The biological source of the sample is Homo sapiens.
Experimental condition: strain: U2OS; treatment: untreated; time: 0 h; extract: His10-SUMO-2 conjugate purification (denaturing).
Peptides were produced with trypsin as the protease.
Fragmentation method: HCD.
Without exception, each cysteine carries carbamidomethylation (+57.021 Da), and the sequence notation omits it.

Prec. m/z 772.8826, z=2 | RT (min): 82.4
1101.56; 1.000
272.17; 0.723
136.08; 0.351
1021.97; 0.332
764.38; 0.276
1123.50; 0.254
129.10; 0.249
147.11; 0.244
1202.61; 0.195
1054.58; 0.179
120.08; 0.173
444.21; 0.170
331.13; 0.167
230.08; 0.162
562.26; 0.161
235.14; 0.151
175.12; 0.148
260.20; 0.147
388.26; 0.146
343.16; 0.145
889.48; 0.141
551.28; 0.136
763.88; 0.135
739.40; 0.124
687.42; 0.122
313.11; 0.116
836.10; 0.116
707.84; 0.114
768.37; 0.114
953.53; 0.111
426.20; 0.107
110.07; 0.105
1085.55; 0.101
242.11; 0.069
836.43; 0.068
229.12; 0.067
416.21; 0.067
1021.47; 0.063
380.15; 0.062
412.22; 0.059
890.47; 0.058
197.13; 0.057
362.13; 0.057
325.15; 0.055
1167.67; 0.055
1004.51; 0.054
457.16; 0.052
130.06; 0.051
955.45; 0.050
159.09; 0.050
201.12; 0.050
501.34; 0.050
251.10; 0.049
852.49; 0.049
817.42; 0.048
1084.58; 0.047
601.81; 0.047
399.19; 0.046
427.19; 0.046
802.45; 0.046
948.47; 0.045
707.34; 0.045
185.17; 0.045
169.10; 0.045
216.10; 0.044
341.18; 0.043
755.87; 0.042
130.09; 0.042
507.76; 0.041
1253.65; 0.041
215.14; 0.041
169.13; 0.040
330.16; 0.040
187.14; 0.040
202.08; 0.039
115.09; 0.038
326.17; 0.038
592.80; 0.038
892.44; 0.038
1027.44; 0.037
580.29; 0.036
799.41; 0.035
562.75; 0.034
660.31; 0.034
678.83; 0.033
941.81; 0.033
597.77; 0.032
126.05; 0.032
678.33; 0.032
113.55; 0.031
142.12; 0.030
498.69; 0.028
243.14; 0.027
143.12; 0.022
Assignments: y1 +K (147.11), y2 +L (260.20), y3 +Q (388.26), y4 +L (501.34), y5 +W (687.42), y6 +D (802.45), y7 +S (889.48), y8 +D (1004.51), y9 +P (1101.56), y9^2+ (551.28), y10 +T (1202.61), y10^2+ (601.81), b2 +LN(deam) (229.12), b3 +N (343.16), b4 +T (444.21), y1-18 (129.10), y1-17 (130.09), y10-18^2+ (592.80), y12-18^2+ (707.34), y12-17^2+ (707.84), b3-18 (325.15), b4-18 (426.20), a2 (201.12), a4 (416.21), p-18^2+ (763.88), int(N(deam)NT-18) (313.11), int(N(deam)NT) (331.13), Imm-W (159.09)
Candidate sequences:
* LN(deam)NTPDSDWLQLK [firm]
PTMs: deamidation on N2 | Matched intensity: 41% | Cleavages seen: 11 of 12 | Source protein: Zinc transporter ZIP10 (SLC39A10, Q9ULF5) | Organism: Homo sapiens